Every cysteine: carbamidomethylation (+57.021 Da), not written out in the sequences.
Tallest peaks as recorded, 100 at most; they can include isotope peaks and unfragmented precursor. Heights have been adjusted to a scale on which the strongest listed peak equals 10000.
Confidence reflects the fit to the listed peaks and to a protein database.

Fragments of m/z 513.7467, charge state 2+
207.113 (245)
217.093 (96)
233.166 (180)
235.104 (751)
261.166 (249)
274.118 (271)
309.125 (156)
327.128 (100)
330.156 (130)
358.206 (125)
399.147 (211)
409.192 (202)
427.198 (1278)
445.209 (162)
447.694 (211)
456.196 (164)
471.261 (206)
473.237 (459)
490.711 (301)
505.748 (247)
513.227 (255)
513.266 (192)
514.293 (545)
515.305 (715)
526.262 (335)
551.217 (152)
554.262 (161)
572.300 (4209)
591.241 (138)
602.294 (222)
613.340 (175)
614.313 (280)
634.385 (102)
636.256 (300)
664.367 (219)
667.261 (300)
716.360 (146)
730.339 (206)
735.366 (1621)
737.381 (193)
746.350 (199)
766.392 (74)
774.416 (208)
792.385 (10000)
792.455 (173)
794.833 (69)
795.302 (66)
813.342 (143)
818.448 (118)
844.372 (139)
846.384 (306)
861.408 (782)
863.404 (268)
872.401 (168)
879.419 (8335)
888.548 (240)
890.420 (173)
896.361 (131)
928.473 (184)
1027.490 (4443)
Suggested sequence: FSGYVDNPK (prob. 99%)
Molecular formula: C47H67N11O15; Calculated mass: 1025.4818 Da; Mass error: -2.9 ppm; Protein match: Acyl-coenzyme A synthetase ACSM2, mitochondrial (Acsm2, Q8K0L3); Location: 424-432; Order taken from the database: N7-K9
Fragment annotation: y7 (792.385) | y8 (879.419) | y5 (572.300) | y6 (735.366) | y8-18 (861.408) | b2 (235.104) | y4 (473.237) | a5 (526.262) | b3-18 (274.118) | a2 (207.113) | b5 (554.262) | y3 (358.206) | int. DNP (327.128) | b2-18 (217.093)

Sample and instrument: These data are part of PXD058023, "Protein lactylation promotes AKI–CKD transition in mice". The sample was taken from Mus musculus. Recorded for this sample: material: kidney. Proteins were subjected to digestion with trypsin. Mass spectrometer used: timsTOF Pro. Processing: isotope clusters collapsed and converted to charge 1; other peaks left as measured.